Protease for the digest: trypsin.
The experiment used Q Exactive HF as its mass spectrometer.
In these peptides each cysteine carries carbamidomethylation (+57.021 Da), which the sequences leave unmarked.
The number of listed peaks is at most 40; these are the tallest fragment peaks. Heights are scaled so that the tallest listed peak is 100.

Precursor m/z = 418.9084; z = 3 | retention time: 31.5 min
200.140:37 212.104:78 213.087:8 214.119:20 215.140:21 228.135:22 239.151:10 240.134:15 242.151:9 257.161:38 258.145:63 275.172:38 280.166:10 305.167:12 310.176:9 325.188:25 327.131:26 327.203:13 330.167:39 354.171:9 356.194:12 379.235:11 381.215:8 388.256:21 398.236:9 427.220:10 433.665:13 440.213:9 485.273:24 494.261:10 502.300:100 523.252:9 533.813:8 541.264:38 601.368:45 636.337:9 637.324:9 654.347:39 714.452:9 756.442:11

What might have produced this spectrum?
TLDPNLVNIQK (confidence 99%)

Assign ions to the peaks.
502.30 is y4, 212.10 is internal PN, 258.15 is y2-NH3, 601.37 is y5, 330.17 is b3, 654.35 is b6, 275.17 is y2, 257.16 is y2-H2O, 541.26 is b5, 200.14 is internal NL-CO, 327.13 is internal DPN, 325.19 is internal PNL, 485.27 is y4-NH3, 228.14 is internal NL, 388.26 is y3, 215.14 is b2, 214.12 is internal VN, 327.20 is internal NLV, 356.19 is internal NIQ, 427.22 is b4, 440.21 is internal LDPN, 242.15 is internal IQ, 637.32 is b6-NH3, 523.25 is b5-H2O, 714.45 is y6, 636.34 is b6-H2O, 213.09 is internal DP